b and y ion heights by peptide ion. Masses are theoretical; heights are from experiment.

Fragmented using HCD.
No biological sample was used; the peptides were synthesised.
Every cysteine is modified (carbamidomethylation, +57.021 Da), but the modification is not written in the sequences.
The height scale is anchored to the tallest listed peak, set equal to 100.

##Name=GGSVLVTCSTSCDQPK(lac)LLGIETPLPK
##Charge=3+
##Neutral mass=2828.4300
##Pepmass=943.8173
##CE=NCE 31
ProductMz     intensity (%) Ion
=========================================
115.050       1             b2
147.113       10            y1
202.082       9             b3
244.166       87            y2
301.151       36            b4
357.250       1             y3
399.242       4             y7++
414.235       37            b5
454.302       45            y4
484.295       5             y9++
513.303       18            b6
540.837       2             y10++
555.350       30            y5
614.351       14            b7
684.393       27            y6
689.421       34            y12++
797.477       16            y7
854.498       100           y8
967.582       61            y9
988.477       1             b18++
1049.493      1             b11
1080.666      26            y10
1208.609      2             y21++
1280.782      8             y11
1324.551      2             b13
1377.835      48            y12
1505.894      2             y13
1549.662      5             b15
1620.921      6             y14

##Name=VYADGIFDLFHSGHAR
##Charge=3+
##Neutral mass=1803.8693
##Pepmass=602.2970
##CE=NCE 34
ProductMz     intensity (%) Ion
=========================================
175.119       40            y1
246.156       11            y2
263.139       59            b2
264.138       7             y5++
332.667       16            y6++
334.176       7             b3
383.215       7             y3
406.202       8             y7++
440.236       27            y4
449.203       2             b4
462.744       15            y8++
520.257       12            y9++
527.268       71            y5
593.791       50            y10++
650.333       6             y11++
664.327       100           y6
678.844       34            y12++
736.357       28            y13++
771.876       46            y14++
811.396       87            y7
853.408       11            y15++
924.480       50            y8
1039.507      65            y9
1186.575      92            y10
1299.659      1             y11
1356.681      4             y12
1471.708      4             y13

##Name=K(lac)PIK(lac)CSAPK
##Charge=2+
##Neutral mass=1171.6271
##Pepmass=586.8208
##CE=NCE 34
ProductMz     intensity (%) Ion
=========================================
147.113       23            y1
244.166       100           y2
281.636       2             y5++
298.176       25            b2
306.192       3             b4++
315.203       8             y3
402.235       12            y4
411.260       67            b3
611.376       17            b4

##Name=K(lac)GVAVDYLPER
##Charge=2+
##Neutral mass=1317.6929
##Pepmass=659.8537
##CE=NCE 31
ProductMz     intensity (%) Ion
=========================================
175.119       23            y1
258.145       57            b2
304.162       2             y2
357.213       100           b3
401.214       44            y3
428.250       22            b4
508.277       1             b9++
514.298       15            y4
527.319       4             b5
531.285       1             y9++
559.796       1             y10++
642.346       11            b6
677.362       36            y5
792.389       55            y6
805.409       2             b7
891.457       42            y7
918.493       1             b8
962.494       69            y8
1061.563      21            y9
1118.584      26            y10
1144.589      1             b10

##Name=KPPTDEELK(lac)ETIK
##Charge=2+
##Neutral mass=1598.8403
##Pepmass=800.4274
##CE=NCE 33
ProductMz     intensity (%) Ion
=========================================
147.113       12            y1
226.155       13            b2
260.197       7             y2
361.245       10            y3
490.287       6             y4
539.282       3             b5
555.787       2             b9++
620.309       1             b10++
639.327       1             y10++
668.325       1             b6
670.833       1             b11++
687.854       16            y11++
690.403       6             y5
727.375       7             b12++
736.380       100           y12++
797.368       1             b7
803.487       6             y6
910.452       5             b8
932.530       4             y7
1061.573      8             y8
1110.568      5             b9
1176.599      7             y9
1239.610      5             b10
1277.647      11            y10
1340.658      5             b11
1374.700      46            y11
1453.742      3             b12
1471.753      9             y12

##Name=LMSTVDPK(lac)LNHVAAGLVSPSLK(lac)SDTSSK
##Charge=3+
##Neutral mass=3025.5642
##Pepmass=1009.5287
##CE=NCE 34
ProductMz     intensity (%) Ion
=========================================
147.113       29            y1
161.092       8             y3++
234.145       13            y2
245.132       48            b2
321.177       9             y3
332.164       17            b3
422.225       31            y4
433.212       11            b4
537.251       13            y5
561.288       21            y10++
624.284       50            y6
654.338       11            y12++
824.400       37            y7
937.484       13            y8
1024.516      18            y9
1121.568      100           y10
1190.640      45            y22++
1208.600      92            y11
1248.153      12            y23++
1307.669      32            y12
1308.662      31            b11
1391.727      17            y26++
1420.753      20            y13
1477.774      25            y14
1478.767      24            b13
1548.812      31            y15
1549.804      15            b14
1619.849      40            y16

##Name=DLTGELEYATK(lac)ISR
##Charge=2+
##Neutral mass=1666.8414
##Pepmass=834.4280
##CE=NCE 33
ProductMz     intensity (%) Ion
=========================================
175.119       15            y1
229.118       33            b2
262.151       22            y2
330.166       16            b3
375.235       14            y3
387.187       6             b4
516.230       14            b5
575.351       13            y4
629.314       4             b6
647.314       3             b11++
676.399       34            y5
747.436       52            y6
758.357       3             b7
910.499       100           y7
1039.542      96            y8
1152.626      75            y9
1281.668      16            y10
1338.690      46            y11
1439.738      17            y12

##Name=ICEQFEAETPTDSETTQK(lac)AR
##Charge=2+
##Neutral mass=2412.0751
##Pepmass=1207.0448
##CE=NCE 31
ProductMz     intensity (%) Ion
=========================================
175.119       12            y1
246.156       17            y2
403.165       1             b3
446.272       16            y3
531.223       1             b4
574.331       12            y4
675.378       6             y5
768.363       1             y13++
776.426       13            y6
803.881       3             y14++
905.469       3             y7
992.501       19            y8
1107.528      6             y9
1208.575      34            y10
1305.628      100           y11
1406.676      37            y12
1535.718      11            y13
1606.755      21            y14
1735.798      20            y15
1882.866      2             y16

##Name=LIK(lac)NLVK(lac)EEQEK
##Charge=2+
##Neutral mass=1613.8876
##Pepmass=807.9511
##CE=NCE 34
ProductMz     intensity (%) Ion
=========================================
147.113       20            y1
227.175       17            b2
276.155       7             y2
404.214       12            y3
427.292       25            b3
533.257       21            y4
541.334       15            b4
654.419       8             b5
662.299       48            y5
862.415       100           y6
961.484       65            y7
1074.568      43            y8
1188.611      69            y9
1388.727      51            y10

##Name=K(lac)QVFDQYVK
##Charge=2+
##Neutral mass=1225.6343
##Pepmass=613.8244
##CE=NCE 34
ProductMz     intensity (%) Ion
=========================================
147.113       36            y1
246.181       17            y2
329.182       83            b2
409.245       19            y3
428.250       29            b3
491.237       1             b7++
537.303       21            y4
575.319       4             b4
652.330       22            y5
690.346       8             b5
799.398       58            y6
818.404       7             b6
898.467       100           y7
981.468       2             b7
1026.526      18            y8

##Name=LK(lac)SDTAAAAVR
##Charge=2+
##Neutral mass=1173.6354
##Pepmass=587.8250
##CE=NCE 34
ProductMz     intensity (%) Ion
=========================================
175.119       7             y1
274.187       1             y2
314.207       19            b2
345.224       2             y3
380.198       1             b7++
401.239       4             b3
416.262       4             y4
487.299       7             y5
531.283       3             y10++
558.336       6             y6
659.383       18            y7
688.351       1             b6
759.388       5             b7
774.410       15            y8
861.442       100           y9
1061.559      7             y10

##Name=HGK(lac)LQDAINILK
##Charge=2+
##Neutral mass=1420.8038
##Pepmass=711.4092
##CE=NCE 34
ProductMz     intensity (%) Ion
=========================================
147.113       44            y1
195.088       48            b2
260.197       46            y2
373.281       9             y3
376.190       19            b6++
395.204       28            b3
411.709       25            b7++
468.251       22            b8++
487.324       21            y4
508.288       22            b4
525.272       2             b9++
581.814       9             b10++
600.408       6             y5
636.346       17            b5
671.445       12            y6
751.373       36            b6
786.472       13            y7
822.410       81            b7
914.531       14            y8
935.495       56            b8
1027.615      21            y9
1049.537      100           b9
1162.621      43            b10
1227.731      16            y10
1275.706      8             b11
1284.752      28            y11

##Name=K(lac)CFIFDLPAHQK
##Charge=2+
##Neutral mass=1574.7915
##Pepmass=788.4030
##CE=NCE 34
ProductMz     intensity (%) Ion
=========================================
147.113       16            y1
275.171       12            y2
361.154       5             b2
412.230       38            y3
483.267       7             y4
580.320       100           y5
693.404       48            y6
808.431       24            y7
955.500       53            y8
1068.584      35            y9
1215.652      42            y10